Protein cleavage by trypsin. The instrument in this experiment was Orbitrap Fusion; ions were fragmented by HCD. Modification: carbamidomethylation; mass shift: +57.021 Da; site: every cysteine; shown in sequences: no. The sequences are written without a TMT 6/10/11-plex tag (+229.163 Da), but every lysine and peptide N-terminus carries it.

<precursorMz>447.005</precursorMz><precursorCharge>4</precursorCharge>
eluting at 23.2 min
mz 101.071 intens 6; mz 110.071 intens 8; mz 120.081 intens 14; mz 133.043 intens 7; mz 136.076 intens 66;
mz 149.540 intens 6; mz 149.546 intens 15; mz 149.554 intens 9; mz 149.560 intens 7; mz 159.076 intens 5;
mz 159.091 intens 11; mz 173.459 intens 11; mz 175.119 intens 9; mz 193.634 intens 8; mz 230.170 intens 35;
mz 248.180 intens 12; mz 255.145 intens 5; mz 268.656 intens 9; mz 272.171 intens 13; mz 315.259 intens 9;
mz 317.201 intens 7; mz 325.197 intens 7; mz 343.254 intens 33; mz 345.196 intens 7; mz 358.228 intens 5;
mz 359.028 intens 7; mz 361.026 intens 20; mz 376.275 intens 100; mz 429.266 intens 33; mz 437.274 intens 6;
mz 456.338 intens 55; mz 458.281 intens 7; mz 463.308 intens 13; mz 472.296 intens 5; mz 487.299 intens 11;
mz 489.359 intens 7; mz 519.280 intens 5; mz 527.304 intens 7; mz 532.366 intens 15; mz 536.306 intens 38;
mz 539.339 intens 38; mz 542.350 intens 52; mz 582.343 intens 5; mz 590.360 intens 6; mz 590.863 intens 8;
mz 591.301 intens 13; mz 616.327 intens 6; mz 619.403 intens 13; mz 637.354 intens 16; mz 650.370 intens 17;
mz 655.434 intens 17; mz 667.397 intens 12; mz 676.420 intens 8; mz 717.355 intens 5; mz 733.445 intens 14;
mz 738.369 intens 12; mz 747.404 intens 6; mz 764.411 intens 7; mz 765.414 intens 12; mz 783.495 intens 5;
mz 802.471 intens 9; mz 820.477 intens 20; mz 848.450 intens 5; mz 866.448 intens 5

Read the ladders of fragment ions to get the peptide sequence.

The precursor ion at m/z 447.005 carries charge 4+, so its neutral mass is 1783.991 Da.

Take water plus a proton (19.018) as the start and read the y series from the C-terminus:
y1 376.275: +357.257 = K(+229.16)
y2 536.306: +160.031 = C(+57.02)
y3 637.354: +101.048 = T
y 765.414: +128.060 = a gap, perhaps Q, or A + G
Step from the final y ion to the whole peptide (MH+): 1019.58 = an unread stretch

b series, N-terminal residue first, counted from a proton (1.007):
b1 343.254: +342.247 = L/I with the terminal +229.16
b2 456.338: +113.084 = L/I
b3 619.403: +163.065 = Y
b4 676.420: +57.017 = G
b5 733.445: +57.025 = G
b6 820.477: +87.032 = S

Given the precursor mass, the b ion at 820.477 and the y ion at 765.414 break bonds that are 200.11 apart: a gap, perhaps L/I + S, or T + V

Result: LLYGGS[200.11][128.060]TCK, incomplete where a mass is shown. L is written for L/I.

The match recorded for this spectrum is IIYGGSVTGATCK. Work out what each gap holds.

VT weighs 200.116, for the gap of 200.11.
GA weighs 128.059, for the gap of 128.060.
Calculated mass 1783.991 Da; observed 1783.991 Da.

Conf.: 0.99
Fragment annotation: 133.043 (imm. C(cam)) | 136.076 (imm. Y) | 159.076 (internal-TG) | 230.170 (whole tag) | 268.656 (y2++) | 315.259 (a1+) | 343.254 (b1+) | 376.275 (y1+) | 456.338 (b2+) | 519.280 (y2-NH3+) | 536.306 (y2+) | 619.403 (b3+) | 637.354 (y3+) | 676.420 (b4+) | 733.445 (b5+) | 747.404 (y5-H2O+) | 765.414 (y5+) | 802.471 (b6-H2O+) | 820.477 (b6+) | 848.450 (y6-H2O+)